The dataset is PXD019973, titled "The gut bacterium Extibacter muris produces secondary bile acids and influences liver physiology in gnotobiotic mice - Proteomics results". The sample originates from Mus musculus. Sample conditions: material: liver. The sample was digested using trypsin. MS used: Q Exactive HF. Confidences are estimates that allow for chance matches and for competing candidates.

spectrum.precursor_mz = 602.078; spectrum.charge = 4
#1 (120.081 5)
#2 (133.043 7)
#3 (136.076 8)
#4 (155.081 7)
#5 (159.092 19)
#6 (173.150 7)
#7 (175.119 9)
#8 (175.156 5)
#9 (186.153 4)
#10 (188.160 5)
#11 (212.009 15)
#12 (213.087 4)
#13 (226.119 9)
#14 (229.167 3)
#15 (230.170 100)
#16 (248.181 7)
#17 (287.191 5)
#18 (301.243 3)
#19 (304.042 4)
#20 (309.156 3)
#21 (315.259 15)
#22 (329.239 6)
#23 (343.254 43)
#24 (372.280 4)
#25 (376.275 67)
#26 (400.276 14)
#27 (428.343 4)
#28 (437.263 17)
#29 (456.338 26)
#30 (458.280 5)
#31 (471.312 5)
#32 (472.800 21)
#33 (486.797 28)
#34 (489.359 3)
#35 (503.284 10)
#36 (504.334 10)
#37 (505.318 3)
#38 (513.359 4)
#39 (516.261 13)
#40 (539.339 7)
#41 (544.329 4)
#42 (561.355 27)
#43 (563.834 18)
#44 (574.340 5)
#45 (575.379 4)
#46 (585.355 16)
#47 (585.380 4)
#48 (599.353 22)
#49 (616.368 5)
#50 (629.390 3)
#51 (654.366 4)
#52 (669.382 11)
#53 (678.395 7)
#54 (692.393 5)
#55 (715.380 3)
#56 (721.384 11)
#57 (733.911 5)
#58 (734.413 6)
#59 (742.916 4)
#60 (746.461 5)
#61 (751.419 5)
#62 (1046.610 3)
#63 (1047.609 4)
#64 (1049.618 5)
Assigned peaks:
immonium C(cam) 133.04
immonium W 159.09
internal PGA 226.12
intact tag 230.17
b1 287.19
y1 376.28
b4++ 437.26
b5++ 486.80
y2 504.33
b3 516.26
y3-NH3 544.33
y3 561.36
b7++ 563.83
b8++ 599.35
b9++ 692.39
y4 721.38
b10-H2O++ 733.91
b10-H2O++ iso1 734.41
b10++ 742.92
Sequences that fit:
1) (tmt)-GNDK(tmt)VPGAWTEAC(cam)GQK(tmt): 99%
Monoisotopic mass: 2404.2778 Da | Explained intensity: 52% | Bond coverage: 12 of 15 | Protein match: Cytosolic 10-formyltetrahydrofolate dehydrogenase (Aldh1l1, Q8R0Y6) | Residues: 226-241 | Organism: Mus musculus